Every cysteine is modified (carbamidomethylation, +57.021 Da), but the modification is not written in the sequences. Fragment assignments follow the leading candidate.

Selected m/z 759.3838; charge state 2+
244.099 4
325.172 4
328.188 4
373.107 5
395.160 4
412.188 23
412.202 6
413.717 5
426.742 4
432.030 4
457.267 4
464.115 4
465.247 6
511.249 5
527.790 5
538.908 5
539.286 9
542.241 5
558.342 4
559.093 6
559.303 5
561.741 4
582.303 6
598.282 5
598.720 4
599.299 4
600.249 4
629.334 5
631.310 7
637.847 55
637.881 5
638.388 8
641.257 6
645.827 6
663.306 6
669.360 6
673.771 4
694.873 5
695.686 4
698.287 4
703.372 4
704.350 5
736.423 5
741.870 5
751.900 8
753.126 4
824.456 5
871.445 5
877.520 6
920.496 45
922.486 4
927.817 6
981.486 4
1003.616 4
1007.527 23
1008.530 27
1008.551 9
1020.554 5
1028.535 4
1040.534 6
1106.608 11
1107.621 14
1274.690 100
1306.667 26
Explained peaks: {"539.286": "y5", "920.496": "y9", "1007.527": "y10", "1106.608": "y11", "1274.690": "y13", "637.847": "y13(2+)", "694.873": "y14(2+)", "244.099": "b2", "412.188": "b4", "511.249": "b5", "598.282": "b6", "629.334": "y13-NH3(2+)", "395.160": "b4-NH3", "1008.530": "y10 M+1", "1107.621": "y11 M+1"}
Likeliest peptide: ENPAVSPNGIFSSAK
Assignment confidence: very likely, 90%
Modifications: none | Formula: C66H104N18O23 | Theoretical neutral mass: 1516.7522 Da | Mass error: +0.6 ppm | Intensity explained: 55% | Cleavages seen: 6 of 14 | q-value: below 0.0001 | Measured neutral mass: 1516.753 Da | Order not shown by the fragments: P3-A4, P7-I10, F11-K15

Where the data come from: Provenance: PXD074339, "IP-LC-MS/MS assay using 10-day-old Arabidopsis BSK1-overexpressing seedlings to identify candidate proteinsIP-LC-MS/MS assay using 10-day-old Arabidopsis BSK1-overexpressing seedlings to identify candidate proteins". Sample organism: Arabidopsis thaliana. Seedling proteins extracted in sucrose/Tris buffer, anti-GFP magnetic bead immunoprecipitation, DTT reduction, iodoacetamide alkylation, trypsin digestion; Easy-nLC 1200 coupled to timsTOF Pro LC-MS/MS. The sample: material: seedlings; time: 10 days; extract: anti-GFP immunoprecipitation. Digestion of the proteins employed trypsin. Fragment spectra were generated by CID and measured on timsTOF Pro.